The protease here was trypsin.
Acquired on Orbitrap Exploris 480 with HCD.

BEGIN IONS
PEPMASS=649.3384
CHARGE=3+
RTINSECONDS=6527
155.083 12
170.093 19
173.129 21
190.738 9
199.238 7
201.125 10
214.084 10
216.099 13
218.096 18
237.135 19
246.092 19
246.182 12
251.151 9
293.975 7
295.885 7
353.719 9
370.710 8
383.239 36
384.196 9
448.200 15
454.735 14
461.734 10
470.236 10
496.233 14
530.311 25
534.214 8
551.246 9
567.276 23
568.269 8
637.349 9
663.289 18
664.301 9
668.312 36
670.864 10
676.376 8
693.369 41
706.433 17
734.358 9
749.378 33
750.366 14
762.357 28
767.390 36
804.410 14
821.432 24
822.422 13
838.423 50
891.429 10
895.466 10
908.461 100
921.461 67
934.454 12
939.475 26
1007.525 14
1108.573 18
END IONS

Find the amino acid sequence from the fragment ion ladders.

The precursor at m/z 649.3384, charge 3+, has a neutral mass of 1944.993 Da.

With water plus a proton (19.018) as the starting point, the y ladder from the C-terminus reads:
y2 246.182: +227.164 = possibly K + V
y3 383.239: +137.057 = H
y4 530.311: +147.072 = F
y5 693.369: +163.058 = Y
y6 821.432: +128.063 = Q
y7 908.461: +87.029 = S
y8 1007.525: +99.064 = V
y9 1108.573: +101.048 = T
MH+ minus the last y ion: 837.43 = an unassigned stretch

b ladder, read from the N-terminal end, beginning with a proton (1.007):
b2 246.092: +245.085 = possibly M + N
b4 496.233: +250.141 = possibly H + L/I
b5 567.276: +71.043 = A
b6 668.312: +101.036 = T
b7 767.390: +99.078 = V
b8 838.423: +71.033 = A
b9 939.475: +101.052 = T

What the steps support is [245.085 Da][250.141 Da]ATVATVSQYFH[227.164 Da]; they leave the rest open.

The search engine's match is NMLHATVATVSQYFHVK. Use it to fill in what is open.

Gap 245.085 -> NM (245.083)
Gap 250.141 -> LH (250.143)
Gap 227.164 -> VK (227.163)
The peptide's calculated mass is 1944.988 Da.

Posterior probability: 99%
Peak labels: 246.182 y(2), 383.239 y(3), 530.311 y(4), 693.369 y(5), 821.432 y(6), 908.461 y(7), 454.735 y(7)^2, 1007.525 y(8), 1108.573 y(9), 246.092 b(2), 496.233 b(4), 567.276 b(5), 668.312 b(6), 767.390 b(7), 384.196 b(7)^2, 838.423 b(8), 939.475 b(9), 470.236 b(9)^2, 804.410 y(6)-NH3, 891.429 y(7)-NH3, 749.378 b(7)-H2O, 750.366 b(7)-NH3, 921.461 b(9)-H2O, 461.734 b(9)-NH3^2, 218.096 a(2), 173.129 int(TV-CO), 201.125 int(TV), 216.099 int(SQ), 237.135 int(HV), 251.151 int(LH), 448.200 int(YFH)